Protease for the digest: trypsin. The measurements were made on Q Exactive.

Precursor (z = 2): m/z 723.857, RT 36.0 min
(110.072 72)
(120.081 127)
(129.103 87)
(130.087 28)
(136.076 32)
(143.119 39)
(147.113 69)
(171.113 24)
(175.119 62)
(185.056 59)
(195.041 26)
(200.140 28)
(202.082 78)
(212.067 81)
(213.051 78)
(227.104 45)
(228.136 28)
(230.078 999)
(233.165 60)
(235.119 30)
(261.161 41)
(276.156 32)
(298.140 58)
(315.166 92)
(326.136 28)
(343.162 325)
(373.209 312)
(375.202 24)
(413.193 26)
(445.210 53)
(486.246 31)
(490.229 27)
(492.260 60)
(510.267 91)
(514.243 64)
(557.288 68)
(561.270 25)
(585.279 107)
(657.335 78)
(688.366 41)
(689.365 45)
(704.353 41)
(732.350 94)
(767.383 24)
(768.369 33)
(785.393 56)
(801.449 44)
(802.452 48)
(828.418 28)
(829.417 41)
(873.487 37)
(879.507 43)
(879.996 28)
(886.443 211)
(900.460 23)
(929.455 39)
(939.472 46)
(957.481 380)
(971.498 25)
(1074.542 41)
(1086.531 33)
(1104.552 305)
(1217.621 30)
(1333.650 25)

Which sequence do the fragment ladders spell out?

The neutral mass is 1445.699 Da for the 2+ precursor at m/z 723.857.

y ladder (C-terminus first), start = water + proton (19.018):
y1 147.113: +128.095 = K
y2 276.156: +129.043 = E
y3 373.209: +97.053 = P
y4 510.267: +137.058 = H
y5 657.335: +147.068 = F
y6 785.393: +128.058 = Q
y7 886.443: +101.050 = T
y8 957.481: +71.038 = A
y9 1104.552: +147.071 = F
From the last y ion to the intact peptide (MH+): 342.15 = residues left unassigned

From the N-terminus, the b series, with one proton (1.007) as its origin:
b2 230.078: +229.071 = possibly D + N (order not shown)
b3 343.162: +113.084 = L/I
b4 490.229: +147.067 = F
b5 561.270: +71.041 = A

So far the sequence reads <gap 229.071>LFATQFHPEK, with masses in place of the unread parts. Mass does not tell L from I, so L stands for either.

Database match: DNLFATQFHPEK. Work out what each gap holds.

- DN: calculated 229.070, observed 229.071
The whole peptide comes to 1445.694 Da, against 1445.699 measured.

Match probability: 99%
Ions assigned: y1 +K = 147.113, y2 +E = 276.156, y3 +P = 373.209, y4 +H = 510.267, y5 +F = 657.335, y6 +Q = 785.393, y7 +T = 886.443, y8 +A = 957.481, y9 +F = 1104.552, b2 +DN = 230.078, b3 +L = 343.162, b4 +F = 490.229, b5 +A = 561.270, y1-H2O = 129.103, y1-NH3 = 130.087, y4-H2O = 492.260, y6-H2O = 767.383, y6-NH3 = 768.369, y8-H2O = 939.472, y9-H2O = 1086.531, b2-H2O = 212.067, b2-NH3 = 213.051, b3-NH3 = 326.136, a2 = 202.082, a3 = 315.166, internal NL-CO = 200.140, internal PE = 227.104, internal NL = 228.136, internal LF-CO = 233.165, internal HP = 235.119, internal LF = 261.161, internal NLF = 375.202, internal QFH = 413.193, internal TQFH = 514.243, imm. H = 110.072, imm. F = 120.081